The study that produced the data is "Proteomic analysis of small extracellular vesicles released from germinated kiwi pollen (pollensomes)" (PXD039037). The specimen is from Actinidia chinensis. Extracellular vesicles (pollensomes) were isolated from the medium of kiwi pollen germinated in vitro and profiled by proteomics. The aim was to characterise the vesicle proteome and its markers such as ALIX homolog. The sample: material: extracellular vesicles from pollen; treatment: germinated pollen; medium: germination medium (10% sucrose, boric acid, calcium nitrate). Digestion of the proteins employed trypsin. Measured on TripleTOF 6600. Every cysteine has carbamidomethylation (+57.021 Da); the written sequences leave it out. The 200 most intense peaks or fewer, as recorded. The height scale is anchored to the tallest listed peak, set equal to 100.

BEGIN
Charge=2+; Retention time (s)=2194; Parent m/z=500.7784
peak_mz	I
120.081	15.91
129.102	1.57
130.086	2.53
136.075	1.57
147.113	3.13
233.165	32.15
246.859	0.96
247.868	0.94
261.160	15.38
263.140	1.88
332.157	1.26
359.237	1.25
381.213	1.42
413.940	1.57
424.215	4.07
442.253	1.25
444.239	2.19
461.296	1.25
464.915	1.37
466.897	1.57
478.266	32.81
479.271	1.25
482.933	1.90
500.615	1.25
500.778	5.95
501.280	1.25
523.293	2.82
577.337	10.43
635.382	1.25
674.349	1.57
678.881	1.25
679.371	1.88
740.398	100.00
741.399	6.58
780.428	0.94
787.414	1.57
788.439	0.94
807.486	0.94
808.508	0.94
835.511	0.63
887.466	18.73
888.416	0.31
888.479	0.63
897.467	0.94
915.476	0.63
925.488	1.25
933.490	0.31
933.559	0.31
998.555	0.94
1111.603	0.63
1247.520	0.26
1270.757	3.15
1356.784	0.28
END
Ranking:
1. LFYVPSFK (confidence 99%)
Modified residues: none
Elemental formula: C52H73N9O11
Calculated monoisotopic mass: 999.5430 Da
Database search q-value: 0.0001
Ions assigned: 120.081 F immonium; 129.102 y1-H2O; 130.086 y1-NH3; 136.075 Y immonium; 147.113 y1; 233.165 a2; 261.160 b2; 263.140 internal YV; 381.213 y3; 444.239 y7(2+); 478.266 y4; 479.271 y4 iso1; 500.778 precursor(2+); 501.280 precursor(2+) iso1; 523.293 b4; 577.337 y5; 740.398 y6; 741.399 y6 iso1; 887.466 y7